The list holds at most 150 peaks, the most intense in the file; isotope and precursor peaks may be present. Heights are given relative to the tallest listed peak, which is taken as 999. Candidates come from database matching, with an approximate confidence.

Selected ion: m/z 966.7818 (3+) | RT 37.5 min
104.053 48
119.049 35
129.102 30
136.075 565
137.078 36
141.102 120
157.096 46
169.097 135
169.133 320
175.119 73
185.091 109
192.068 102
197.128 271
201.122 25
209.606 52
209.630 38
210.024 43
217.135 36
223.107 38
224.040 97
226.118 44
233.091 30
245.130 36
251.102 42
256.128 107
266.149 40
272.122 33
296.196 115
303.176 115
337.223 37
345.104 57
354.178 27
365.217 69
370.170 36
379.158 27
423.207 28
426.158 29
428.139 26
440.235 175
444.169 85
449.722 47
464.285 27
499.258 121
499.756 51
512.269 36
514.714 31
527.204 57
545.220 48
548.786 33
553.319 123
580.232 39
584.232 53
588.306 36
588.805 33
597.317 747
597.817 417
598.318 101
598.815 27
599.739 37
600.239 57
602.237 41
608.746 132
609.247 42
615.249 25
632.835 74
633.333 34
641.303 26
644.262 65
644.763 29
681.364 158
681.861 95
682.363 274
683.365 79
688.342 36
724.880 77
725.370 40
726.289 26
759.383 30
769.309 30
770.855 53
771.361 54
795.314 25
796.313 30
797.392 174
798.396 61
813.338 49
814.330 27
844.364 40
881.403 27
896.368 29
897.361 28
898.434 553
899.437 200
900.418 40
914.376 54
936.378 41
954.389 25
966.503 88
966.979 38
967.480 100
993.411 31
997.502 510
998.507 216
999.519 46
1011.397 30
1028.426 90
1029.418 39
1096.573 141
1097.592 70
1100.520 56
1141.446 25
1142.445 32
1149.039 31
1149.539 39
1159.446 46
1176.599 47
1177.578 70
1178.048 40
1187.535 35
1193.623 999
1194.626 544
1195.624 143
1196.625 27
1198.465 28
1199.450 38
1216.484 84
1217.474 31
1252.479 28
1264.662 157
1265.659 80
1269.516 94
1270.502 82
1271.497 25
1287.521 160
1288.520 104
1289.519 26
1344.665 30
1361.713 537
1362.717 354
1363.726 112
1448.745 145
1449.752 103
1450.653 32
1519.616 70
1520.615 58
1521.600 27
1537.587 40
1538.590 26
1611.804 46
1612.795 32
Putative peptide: VGDGDTGPNTGGMGAYSPAPVVTDEIHQR
Est. probability: 99%
Runners-up: none found
Modified residues: none | Calculated mass: 2897.3250 Da | Precursor mass error: -0.5 ppm | Measured neutral mass: 2897.324 Da
What each peak is: 104.053 is Imm-M; 129.102 is a2; 136.075 is Imm-Y; 137.078 is Imm-Y isotope; 141.102 is internal-PA-CO; 157.096 is b2; 169.097 is internal-PA; 169.133 is internal-PV-CO; 175.119 is y1; 185.091 is internal-SP; 197.128 is internal-PV; 201.122 is internal-VT; 223.107 is internal-YS-CO; 233.091 is internal-YS-H2O; 251.102 is internal-YS; 256.128 is internal-TGP; 266.149 is internal-PAP; 272.122 is b3; 296.196 is internal-PVV; 303.176 is y2; 345.104 is internal-GDGD; 365.217 is internal-PAPV; 370.170 is internal-TGPN; 379.158 is internal-GAYS; 423.207 is y3-NH3; 426.158 is b5-H2O; 440.235 is y3; 444.169 is b5; 449.722 is y7++; 464.285 is internal-PAPVV; 499.258 is y8++; 499.756 is y8++ isotope; 512.269 is internal-PVVTD; 527.204 is b6-H2O; 545.220 is b6; 548.786 is y9++; 553.319 is y4; 584.232 is b7-H2O; 588.306 is y10-H2O++; 588.805 is y10-H2O++ isotope; 597.317 is y10++; 597.817 is y10++ isotope; 598.318 is y10++ 2nd isotope; 598.815 is y10++ 3rd isotope; 602.237 is b7; 632.835 is y11++; 633.333 is y11++ isotope; 681.364 is y12++; 681.861 is y12++ isotope; 682.363 is y5; 683.365 is y5 isotope; 724.880 is y13++; 795.314 is b9-H2O; 796.313 is b9-NH3; 797.392 is y6; 798.396 is y6 isotope; 813.338 is b9; 881.403 is y7-NH3; 896.368 is b10-H2O; 898.434 is y7; 899.437 is y7 isotope; 914.376 is b10; 954.389 is b11-NH3; 997.502 is y8; 998.507 is y8 isotope; 1011.397 is b12-NH3; 1028.426 is b12; 1096.573 is y9; 1100.520 is y21++; 1141.446 is b13-H2O; 1142.445 is b13-NH3; 1149.039 is y22++; 1149.539 is y22++ isotope; 1176.599 is y10-NH3; 1193.623 is y10; 1194.626 is y10 isotope; 1195.624 is y10 2nd isotope; 1196.625 is y10 3rd isotope; 1198.465 is b14-H2O; 1199.450 is b14-NH3; 1216.484 is b14; 1264.662 is y11; 1265.659 is y11 isotope; 1269.516 is b15-H2O; 1270.502 is b15-NH3; 1271.497 is b15-NH3 isotope; 1287.521 is b15; 1288.520 is b15 isotope; 1289.519 is b15 2nd isotope; 1361.713 is y12; 1362.717 is y12 isotope; 1363.726 is y12 2nd isotope; 1448.745 is y13; 1449.752 is y13 isotope; 1519.616 is b17-H2O; 1520.615 is b17-H2O isotope; 1611.804 is y14; 1612.795 is y14 isotope

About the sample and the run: Protease: trypsin. The mass spectrometer used for acquisition was Q Exactive HF.